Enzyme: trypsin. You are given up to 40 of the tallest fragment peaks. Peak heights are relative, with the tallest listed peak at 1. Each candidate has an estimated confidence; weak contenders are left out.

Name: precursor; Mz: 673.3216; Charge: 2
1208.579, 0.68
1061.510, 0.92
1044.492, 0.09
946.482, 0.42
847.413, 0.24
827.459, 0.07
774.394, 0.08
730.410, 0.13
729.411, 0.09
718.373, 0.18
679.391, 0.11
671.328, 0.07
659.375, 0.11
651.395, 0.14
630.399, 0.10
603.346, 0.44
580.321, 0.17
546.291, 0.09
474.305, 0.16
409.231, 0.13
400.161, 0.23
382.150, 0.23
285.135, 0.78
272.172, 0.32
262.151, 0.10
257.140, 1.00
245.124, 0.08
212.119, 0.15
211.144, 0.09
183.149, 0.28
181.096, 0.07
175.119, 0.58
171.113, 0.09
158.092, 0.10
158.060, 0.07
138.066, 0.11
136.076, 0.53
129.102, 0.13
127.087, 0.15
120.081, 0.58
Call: HFDVEDELVSR [confident, 99%]
Molecular formula: C58H88N16O21
Error: -1.7 ppm
Matched intensity: 68%
Source protein: Eukaryotic translation initiation factor 5B (PTSG_02481, F2U2B6)
Taxon: Salpingoeca rosetta
Residues the ladder does not order: L8-V9
Fragment matches: y1 = 175.12 | y2 = 262.15 | y4 = 474.31 | y5 = 603.35 | y6 = 718.37 | y7 = 847.41 | y8 = 946.48 | y9 = 1061.51 | y10 = 1208.58 | b2 = 285.14 | b3 = 400.16 | y1-NH3 = 158.09 | y2-NH3 = 245.12 | y9-NH3 = 1044.49 | b3-H2O = 382.15 | a2 = 257.14 | immonium F = 120.08